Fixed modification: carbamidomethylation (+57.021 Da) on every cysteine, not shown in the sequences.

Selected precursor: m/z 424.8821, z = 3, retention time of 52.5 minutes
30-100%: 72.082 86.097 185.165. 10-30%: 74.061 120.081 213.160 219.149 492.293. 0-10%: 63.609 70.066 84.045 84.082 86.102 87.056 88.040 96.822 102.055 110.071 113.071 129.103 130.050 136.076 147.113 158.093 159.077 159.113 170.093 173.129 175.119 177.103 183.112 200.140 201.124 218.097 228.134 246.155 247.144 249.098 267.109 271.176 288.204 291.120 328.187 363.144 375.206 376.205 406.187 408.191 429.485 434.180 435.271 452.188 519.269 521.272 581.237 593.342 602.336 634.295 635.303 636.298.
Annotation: 72.082 immonium V, 86.097 immonium L/I, 120.081 immonium F, 492.293 y4, 74.061 immonium T, 175.119 y1, 201.124 internal VT, 435.271 y3, 288.204 y2, 102.055 a1, 434.180 b4-H2O, 593.342 y5, 84.045 immonium E-H2O, 267.109 b2, 249.098 b2-H2O, 363.144 b3-H2O, 110.071 immonium H, 452.188 b4, 581.237 b5, 87.056 immonium N, 159.077 internal TG, 158.093 y1-NH3, 271.176 y2-NH3, 183.112 internal VT-H2O, 173.129 internal VT-CO, 291.120 b5++
Best candidate: EHNAEVTGFIR [99%]
Calculated mass: 1271.6258 Da
Precursor error: -1.1 ppm
Backbone bonds with an ion: 8 of 10
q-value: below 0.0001
Taxon: Escherichia coli
Neutral mass: 1271.624 Da
Order not shown by the fragments: E1-H2, N3-A4
Probably co-isolated: VLDICAR (2+), giving 213.160 b2, 246.155 y2, 328.187 b3, 406.187 y3, 519.269 y4, 634.295 y5

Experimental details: The biological material was derived from Escherichia coli. enzyme=trypsin. Tandem mass spectra were obtained on Q Exactive Plus by means of HCD fragmentation.